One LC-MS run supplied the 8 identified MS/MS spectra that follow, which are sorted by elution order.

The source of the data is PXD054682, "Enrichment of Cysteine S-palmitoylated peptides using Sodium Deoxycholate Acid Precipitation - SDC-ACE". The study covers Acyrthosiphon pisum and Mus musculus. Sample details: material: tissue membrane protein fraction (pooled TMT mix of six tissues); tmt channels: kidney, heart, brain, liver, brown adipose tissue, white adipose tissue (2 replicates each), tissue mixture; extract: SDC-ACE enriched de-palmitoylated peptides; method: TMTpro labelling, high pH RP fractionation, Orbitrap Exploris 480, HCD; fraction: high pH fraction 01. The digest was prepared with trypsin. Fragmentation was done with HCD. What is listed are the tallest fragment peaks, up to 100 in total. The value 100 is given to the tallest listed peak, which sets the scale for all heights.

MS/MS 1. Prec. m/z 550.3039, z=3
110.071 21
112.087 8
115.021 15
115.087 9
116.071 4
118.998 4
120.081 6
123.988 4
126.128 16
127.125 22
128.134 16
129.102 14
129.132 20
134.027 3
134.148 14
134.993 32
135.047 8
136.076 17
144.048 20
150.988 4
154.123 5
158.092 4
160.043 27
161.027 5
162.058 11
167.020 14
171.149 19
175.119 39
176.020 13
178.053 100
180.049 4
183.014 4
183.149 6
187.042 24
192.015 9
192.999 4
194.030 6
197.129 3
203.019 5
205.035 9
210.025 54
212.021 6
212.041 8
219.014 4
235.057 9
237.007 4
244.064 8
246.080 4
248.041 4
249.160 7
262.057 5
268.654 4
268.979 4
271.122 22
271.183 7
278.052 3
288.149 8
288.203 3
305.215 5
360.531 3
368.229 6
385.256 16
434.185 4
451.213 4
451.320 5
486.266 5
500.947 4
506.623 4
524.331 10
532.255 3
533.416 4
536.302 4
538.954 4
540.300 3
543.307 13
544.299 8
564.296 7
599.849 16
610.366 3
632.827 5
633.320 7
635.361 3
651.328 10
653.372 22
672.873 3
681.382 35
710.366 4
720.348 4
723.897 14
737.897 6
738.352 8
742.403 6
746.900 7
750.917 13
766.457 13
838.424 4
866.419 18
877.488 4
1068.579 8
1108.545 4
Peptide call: MRYISSQIERPIR
Chance of being right: 99%
Monoisotopic mass: 1647.8879 Da
Error: +1.2 ppm
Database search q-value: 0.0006
From protein: U5 small nuclear ribonucleoprotein 200 kDa helicase (Snrnp200, Q6P4T2)
Species: Mus musculus
Observed mass: 1647.890 Da
Ions assigned: 112.087 imm R-NH3, 136.076 imm Y, 158.092 y1-NH3, 175.119 y1, 271.122 b2-NH3, 271.183 y4^2, 288.149 b2, 288.203 y2, 368.229 y3-NH3, 385.256 y3, 434.185 b3-NH3, 451.213 b3, 506.623 y12^3, 524.331 y4-NH3, 536.302 a4, 543.307 y9^2, 544.299 p-H2O^3, 564.296 b4, 599.849 y10^2, 632.827 b10^2, 633.320 b5-H2O, 651.328 b5, 653.372 y5-NH3, 672.873 y11-NH3^2, 681.382 y11^2, 720.348 b6-H2O, 737.897 b12^2, 750.917 y12-NH3^2, 766.457 y6-NH3, 838.424 a7, 866.419 b7, 1068.579 y9-NH3, 1108.545 b9

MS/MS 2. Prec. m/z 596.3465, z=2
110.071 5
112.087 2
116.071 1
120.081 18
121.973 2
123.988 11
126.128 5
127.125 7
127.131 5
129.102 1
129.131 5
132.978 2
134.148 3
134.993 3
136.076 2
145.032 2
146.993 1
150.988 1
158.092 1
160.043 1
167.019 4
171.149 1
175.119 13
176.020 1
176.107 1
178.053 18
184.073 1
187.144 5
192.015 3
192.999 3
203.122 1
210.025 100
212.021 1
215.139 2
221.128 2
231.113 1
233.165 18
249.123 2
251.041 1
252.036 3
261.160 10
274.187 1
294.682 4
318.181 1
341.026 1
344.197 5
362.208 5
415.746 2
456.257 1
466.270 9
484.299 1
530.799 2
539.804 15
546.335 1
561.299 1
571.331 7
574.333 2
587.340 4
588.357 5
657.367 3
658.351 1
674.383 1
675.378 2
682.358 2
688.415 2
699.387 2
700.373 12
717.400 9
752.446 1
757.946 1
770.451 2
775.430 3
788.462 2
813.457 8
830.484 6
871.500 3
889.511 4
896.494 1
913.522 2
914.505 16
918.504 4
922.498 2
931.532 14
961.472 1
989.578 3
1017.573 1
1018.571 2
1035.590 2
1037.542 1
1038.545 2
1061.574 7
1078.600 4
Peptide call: IFTIESARVR
Chance of being right: 99%
Monoisotopic mass: 1190.6772 Da
Error: +1.1 ppm
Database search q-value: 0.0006
From protein: Cytoplasmic dynein 1 heavy chain 1 (Dync1h1, Q9JHU4)
Species: Mus musculus
Observed mass: 1190.678 Da
Ions assigned: 112.087 imm R-NH3, 120.081 imm F, 158.092 y1-NH3, 175.119 y1, 187.144 int(TI-CO), 215.139 int(TI), 221.128 int(FT-CO), 231.113 int(FT-H2O), 233.165 a2, 249.123 int(FT), 261.160 b2, 274.187 y2, 294.682 y5^2, 344.197 b3-H2O, 362.208 b3, 415.746 y7^2, 466.270 y8^2, 484.299 y4-NH3, 530.799 y9-H2O^2, 539.804 y9^2, 571.331 y5-NH3, 587.340 p-H2O^2, 588.357 y5, 699.387 y6-H2O, 700.373 y6-NH3, 717.400 y6, 813.457 y7-NH3, 830.484 y7, 913.522 y8-H2O, 914.505 y8-NH3, 918.504 b8, 931.532 y8, 989.578 a9, 1017.573 b9, 1061.574 y9-NH3, 1078.600 y9

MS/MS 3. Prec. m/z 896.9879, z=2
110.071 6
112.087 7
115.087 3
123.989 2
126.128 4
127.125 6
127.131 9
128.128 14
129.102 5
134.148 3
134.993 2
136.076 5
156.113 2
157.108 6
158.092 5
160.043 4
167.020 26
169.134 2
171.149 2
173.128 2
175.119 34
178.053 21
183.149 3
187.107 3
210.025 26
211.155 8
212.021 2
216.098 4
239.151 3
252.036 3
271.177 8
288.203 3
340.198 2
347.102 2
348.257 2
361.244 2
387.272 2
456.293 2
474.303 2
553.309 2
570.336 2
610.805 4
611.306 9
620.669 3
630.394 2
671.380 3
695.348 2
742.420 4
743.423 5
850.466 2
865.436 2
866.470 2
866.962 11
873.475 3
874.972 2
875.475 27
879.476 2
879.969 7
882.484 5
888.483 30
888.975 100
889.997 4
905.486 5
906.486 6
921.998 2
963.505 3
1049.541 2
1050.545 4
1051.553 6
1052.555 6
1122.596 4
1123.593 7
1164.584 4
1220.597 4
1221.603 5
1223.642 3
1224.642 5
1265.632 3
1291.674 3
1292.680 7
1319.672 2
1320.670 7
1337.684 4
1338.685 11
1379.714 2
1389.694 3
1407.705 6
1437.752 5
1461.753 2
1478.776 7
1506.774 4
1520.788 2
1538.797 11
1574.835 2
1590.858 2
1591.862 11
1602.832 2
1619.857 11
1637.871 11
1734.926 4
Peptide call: RVTVNTAYGSNGVSVLR
Chance of being right: 99%
Monoisotopic mass: 1791.9591 Da
Error: +1.2 ppm
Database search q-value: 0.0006
From protein: Neuroplastin (Nptn, P97300)
Species: Mus musculus
Observed mass: 1791.961 Da
Ions assigned: 112.087 imm R-NH3, 136.076 imm Y, 157.108 y1-H2O, 158.092 y1-NH3, 175.119 y1, 239.151 b2-NH3, 271.177 y2-NH3, 288.203 y2, 340.198 b3-NH3, 387.272 y3, 456.293 b4, 474.303 y4, 553.309 b5-NH3, 570.336 b5, 610.805 b12^2, 630.394 y6, 671.380 b6, 695.348 b14-NH3^2, 742.420 b7, 888.483 y9, 905.486 b8, 1049.541 b10, 1051.553 y10, 1052.555 y10 13C, 1122.596 y11, 1220.597 b12, 1223.642 y12, 1291.674 a13, 1319.672 b13, 1337.684 y13

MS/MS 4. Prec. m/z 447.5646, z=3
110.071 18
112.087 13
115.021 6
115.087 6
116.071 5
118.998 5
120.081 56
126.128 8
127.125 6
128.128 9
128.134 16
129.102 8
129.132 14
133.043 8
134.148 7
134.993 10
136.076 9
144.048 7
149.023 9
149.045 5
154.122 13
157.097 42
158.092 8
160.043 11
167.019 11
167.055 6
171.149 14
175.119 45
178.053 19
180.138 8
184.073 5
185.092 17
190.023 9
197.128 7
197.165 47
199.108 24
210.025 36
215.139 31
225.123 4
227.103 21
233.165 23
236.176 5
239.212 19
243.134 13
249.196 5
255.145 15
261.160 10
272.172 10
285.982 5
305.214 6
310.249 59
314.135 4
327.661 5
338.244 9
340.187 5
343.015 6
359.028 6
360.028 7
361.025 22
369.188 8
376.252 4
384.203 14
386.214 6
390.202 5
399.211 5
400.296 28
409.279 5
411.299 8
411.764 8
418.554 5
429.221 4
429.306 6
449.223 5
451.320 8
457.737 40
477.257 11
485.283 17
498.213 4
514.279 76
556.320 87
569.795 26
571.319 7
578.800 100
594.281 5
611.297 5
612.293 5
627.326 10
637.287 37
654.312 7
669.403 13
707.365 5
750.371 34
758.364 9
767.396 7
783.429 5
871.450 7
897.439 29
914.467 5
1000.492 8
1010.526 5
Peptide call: SPELFLC[+57.0215]YRR
Chance of being right: 99%
Monoisotopic mass: 1339.6707 Da
Error: +1.0 ppm
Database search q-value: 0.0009
From protein: DENN domain-containing protein 4C (Dennd4c, A6H8H2)
Species: Mus musculus
Observed mass: 1339.672 Da
Ions assigned: 112.087 imm R-NH3, 120.081 imm F, 133.043 imm C(cam), 136.076 imm Y, 157.097 a2, 158.092 y1-NH3, 175.119 y1, 185.092 b2, 314.135 b3, 327.661 y4^2, 340.187 int(PEL), 384.203 y5^2, 390.202 int(ELF), 418.554 y9^3, 449.223 y6-NH3^2, 457.737 y6^2, 477.257 y3-NH3, 514.279 y7^2, 569.795 y8-H2O^2, 578.800 y8^2, 627.326 y9^2, 637.287 y4-NH3, 654.312 y4, 750.371 y5-NH3, 767.396 y5, 897.439 y6-NH3, 914.467 y6, 1010.526 y7-NH3

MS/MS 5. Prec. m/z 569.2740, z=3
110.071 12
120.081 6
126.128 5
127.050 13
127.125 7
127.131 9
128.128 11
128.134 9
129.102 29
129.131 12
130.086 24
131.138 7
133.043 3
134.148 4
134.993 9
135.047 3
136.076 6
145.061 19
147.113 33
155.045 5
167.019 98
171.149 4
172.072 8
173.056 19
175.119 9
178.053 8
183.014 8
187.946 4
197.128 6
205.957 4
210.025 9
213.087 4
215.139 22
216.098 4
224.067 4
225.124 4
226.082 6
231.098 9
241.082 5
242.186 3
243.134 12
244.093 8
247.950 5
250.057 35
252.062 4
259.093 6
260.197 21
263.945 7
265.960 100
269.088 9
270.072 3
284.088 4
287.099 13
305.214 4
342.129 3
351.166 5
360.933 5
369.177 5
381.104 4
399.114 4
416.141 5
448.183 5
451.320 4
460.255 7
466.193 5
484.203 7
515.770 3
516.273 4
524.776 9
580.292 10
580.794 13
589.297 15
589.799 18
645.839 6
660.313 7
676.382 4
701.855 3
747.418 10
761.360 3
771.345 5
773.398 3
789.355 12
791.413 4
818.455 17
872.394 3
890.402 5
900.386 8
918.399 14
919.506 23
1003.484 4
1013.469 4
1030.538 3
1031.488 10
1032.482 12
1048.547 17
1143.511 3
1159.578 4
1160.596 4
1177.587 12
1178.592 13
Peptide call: DGNELEETAARMEIK
Chance of being right: 99%
Monoisotopic mass: 1704.7989 Da
Error: +0.8 ppm
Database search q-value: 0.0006
From protein: Titin (Ttn, A2ASS6)
Species: Mus musculus
Observed mass: 1704.800 Da
Ions assigned: 129.102 y1-H2O, 130.086 y1-NH3, 145.061 a2, 147.113 y1, 155.045 b2-H2O, 173.056 b2, 242.186 y2-H2O, 260.197 y2, 269.088 b3-H2O, 270.072 b3-NH3, 287.099 b3, 399.114 b4-NH3, 416.141 b4, 460.255 y8^2, 515.770 y9-H2O^2, 524.776 y9^2, 580.292 y10-H2O^2, 580.794 y10-H2O^2 13C, 589.297 y10^2, 589.799 y10^2 13C, 645.839 y11^2, 676.382 y5, 747.418 y6, 771.345 b14-H2O^2, 818.455 y7, 919.506 y8, 1030.538 y9-H2O, 1048.547 y9, 1159.578 y10-H2O, 1177.587 y10, 1178.592 y10 13C

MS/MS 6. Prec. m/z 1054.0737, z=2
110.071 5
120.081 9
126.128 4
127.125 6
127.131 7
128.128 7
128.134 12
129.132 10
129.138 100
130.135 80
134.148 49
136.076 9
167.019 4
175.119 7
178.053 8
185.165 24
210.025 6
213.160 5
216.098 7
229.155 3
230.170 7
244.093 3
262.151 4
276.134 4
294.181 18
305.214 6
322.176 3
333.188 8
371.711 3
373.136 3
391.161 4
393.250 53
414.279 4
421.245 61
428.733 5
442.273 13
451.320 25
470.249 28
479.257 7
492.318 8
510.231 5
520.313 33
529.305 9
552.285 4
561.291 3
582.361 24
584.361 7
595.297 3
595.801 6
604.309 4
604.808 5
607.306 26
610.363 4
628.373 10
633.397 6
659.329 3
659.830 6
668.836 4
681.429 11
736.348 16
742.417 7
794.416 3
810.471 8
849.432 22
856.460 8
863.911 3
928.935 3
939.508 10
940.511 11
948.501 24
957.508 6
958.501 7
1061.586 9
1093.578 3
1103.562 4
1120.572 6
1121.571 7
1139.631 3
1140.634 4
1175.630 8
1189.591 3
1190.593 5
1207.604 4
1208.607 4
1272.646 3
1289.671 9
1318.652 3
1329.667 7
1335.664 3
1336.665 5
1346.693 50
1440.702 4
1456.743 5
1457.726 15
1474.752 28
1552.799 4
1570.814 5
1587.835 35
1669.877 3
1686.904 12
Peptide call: [-17.0265]-QPLVVLQGNNIVLEHHASR
Chance of being right: 99%
Monoisotopic mass: 2106.1334 Da
Error: -0.3 ppm
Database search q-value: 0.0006
From protein: Basement membrane-specific heparan sulfate proteoglycan core protein (Hspg2, Q05793)
Species: Mus musculus
Observed mass: 2106.133 Da
Ions assigned: 110.071 imm H, 175.119 y1, 262.151 y2, 294.181 a3, 322.176 b3, 333.188 y3, 393.250 a4, 421.245 b4, 470.249 y4, 479.257 int(VLEH), 492.318 a5, 520.313 b5, 607.306 y5, 633.397 b6, 736.348 y6, 794.416 y14^2, 849.432 y7, 948.501 y8, 958.501 b18-NH3^2, 1061.586 y9, 1175.630 y10, 1272.646 y11-NH3, 1289.671 y11, 1329.667 y12-NH3, 1346.693 y12, 1456.743 y13-H2O, 1457.726 y13-NH3, 1474.752 y13, 1570.814 y14-NH3, 1587.835 y14, 1669.877 y15-NH3, 1686.904 y15

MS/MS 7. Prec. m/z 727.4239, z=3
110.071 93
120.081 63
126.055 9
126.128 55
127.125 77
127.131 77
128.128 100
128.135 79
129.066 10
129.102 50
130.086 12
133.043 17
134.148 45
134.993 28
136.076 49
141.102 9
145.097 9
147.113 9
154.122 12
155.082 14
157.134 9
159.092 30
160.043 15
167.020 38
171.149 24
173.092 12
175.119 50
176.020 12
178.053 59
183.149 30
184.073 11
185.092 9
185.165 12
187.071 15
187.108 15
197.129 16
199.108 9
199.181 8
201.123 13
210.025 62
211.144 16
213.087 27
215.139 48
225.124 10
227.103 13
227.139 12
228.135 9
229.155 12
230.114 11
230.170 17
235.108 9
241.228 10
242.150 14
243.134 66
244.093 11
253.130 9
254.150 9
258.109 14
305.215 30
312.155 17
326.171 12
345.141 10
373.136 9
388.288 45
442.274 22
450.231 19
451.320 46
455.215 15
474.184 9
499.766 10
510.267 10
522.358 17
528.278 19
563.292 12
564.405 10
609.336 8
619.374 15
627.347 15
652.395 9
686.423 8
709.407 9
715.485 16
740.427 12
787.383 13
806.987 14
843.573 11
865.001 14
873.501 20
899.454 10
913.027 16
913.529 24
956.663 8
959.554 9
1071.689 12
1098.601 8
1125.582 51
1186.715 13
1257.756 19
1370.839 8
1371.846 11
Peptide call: LEIPDLELADDLKKTVIVR
Chance of being right: 90%
Monoisotopic mass: 2179.2464 Da
Error: +1.6 ppm
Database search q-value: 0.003
From protein: Titin (Ttn, A2ASS6)
Species: Mus musculus
Observed mass: 2179.250 Da
Ions assigned: 175.119 y1, 215.139 a2, 225.124 b2-H2O, 243.134 b2, 715.485 y6, 806.987 y14^2, 843.573 y7, 913.027 y16^2, 913.529 y16^2 13C, 956.663 y8, 1071.689 y9, 1186.715 y10, 1257.756 y11, 1370.839 y12, 1371.846 y12 13C

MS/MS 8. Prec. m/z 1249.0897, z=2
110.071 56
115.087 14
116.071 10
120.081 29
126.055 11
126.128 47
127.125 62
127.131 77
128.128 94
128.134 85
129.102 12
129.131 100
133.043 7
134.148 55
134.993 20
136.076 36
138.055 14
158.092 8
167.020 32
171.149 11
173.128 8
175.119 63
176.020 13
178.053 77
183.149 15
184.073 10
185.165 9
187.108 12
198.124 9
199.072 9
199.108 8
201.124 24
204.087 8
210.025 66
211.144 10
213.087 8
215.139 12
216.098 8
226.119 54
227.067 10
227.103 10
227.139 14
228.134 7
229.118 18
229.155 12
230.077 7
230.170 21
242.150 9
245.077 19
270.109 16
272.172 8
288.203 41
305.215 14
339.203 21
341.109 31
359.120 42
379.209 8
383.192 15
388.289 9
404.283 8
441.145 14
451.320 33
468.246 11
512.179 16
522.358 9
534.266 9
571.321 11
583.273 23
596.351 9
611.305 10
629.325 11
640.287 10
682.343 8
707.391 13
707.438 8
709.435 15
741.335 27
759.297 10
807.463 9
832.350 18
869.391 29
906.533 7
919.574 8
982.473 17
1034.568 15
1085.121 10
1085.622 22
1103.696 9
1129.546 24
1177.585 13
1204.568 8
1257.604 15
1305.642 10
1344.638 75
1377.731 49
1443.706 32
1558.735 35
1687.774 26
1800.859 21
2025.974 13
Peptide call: EDNIPQLEDVSQFLQTC[+57.0215]TGFR
Chance of being right: 99%
Monoisotopic mass: 2496.1591 Da
Error: +2.3 ppm
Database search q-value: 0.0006
From protein: Phenylalanine-4-hydroxylase (Pah, P16331)
Species: Mus musculus
Observed mass: 2496.165 Da
Ions assigned: 120.081 imm F, 133.043 imm C(cam), 158.092 y1-NH3, 175.119 y1, 227.067 b2-H2O, 245.077 b2, 339.203 int(IPQ), 341.109 b3-H2O, 359.120 b3, 379.209 y3, 468.246 int(PQLE), 583.273 int(PQLED), 640.287 y5, 682.343 int(PQLEDV), 741.335 y6, 869.391 y7, 982.473 y8, 1129.546 y9, 1257.604 y10, 1344.638 y11, 1443.706 y12, 1558.735 y13, 1687.774 y14, 1800.859 y15, 2025.974 y17